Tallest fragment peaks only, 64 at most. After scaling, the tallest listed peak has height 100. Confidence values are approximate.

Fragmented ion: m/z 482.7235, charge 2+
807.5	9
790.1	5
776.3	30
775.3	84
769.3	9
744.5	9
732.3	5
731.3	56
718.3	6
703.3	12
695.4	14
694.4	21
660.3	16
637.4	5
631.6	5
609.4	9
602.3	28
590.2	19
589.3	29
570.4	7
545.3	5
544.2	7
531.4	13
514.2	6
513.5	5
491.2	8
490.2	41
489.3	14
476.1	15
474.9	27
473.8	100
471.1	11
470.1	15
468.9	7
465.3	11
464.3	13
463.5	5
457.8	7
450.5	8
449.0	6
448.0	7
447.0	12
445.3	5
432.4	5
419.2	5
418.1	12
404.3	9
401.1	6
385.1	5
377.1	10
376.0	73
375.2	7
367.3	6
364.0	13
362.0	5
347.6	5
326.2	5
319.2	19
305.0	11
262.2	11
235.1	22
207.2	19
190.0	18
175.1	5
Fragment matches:
- 175.1: y1
- 190.0: b1
- 262.2: y2
- 305.0: b2
- 375.2: y3
- 376.0: b3
- 377.1: b3 13C
- 473.8: p-H2O^2
- 490.2: y4
- 491.2: y4 13C
- 589.3: y5
- 660.3: y6
- 703.3: b6
- 775.3: y7
- 776.3: y7 13C
Matches: {"[Acetyl]-M[Oxidation]DAVDLSR": "99%"}
Modified residues: acetylation on the N-terminus and oxidation on M1
Elemental formula: C38H65N11O16S
Monoisotopic mass: 963.4331 Da
Error: -0.7 ppm
Bond coverage: 7 of 7
Protein: 6-phosphogluconate dehydrogenase, decarboxylating (KP509_22G077800, A0A8T2S9H1)
Position in protein: 1-8
Organism: Ceratopteris richardii
Order not shown by the fragments: none

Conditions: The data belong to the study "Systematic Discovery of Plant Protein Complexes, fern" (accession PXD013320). Organism: Ceratopteris richardii. Native protein complexes of fern (Ceratopteris richardii) frond extract were separated by size exclusion chromatography to profile co-fractionating proteins. Runs are consecutive fractions of a single separation, with no treatment comparison. Conditions of this sample: run type: fraction series; material: frond extract; extract: native extract, size exclusion chromatography. Protein digestion was performed with trypsin. The instrument used was Orbitrap Fusion. MS2 resolution: low (0.5 m/z tolerance).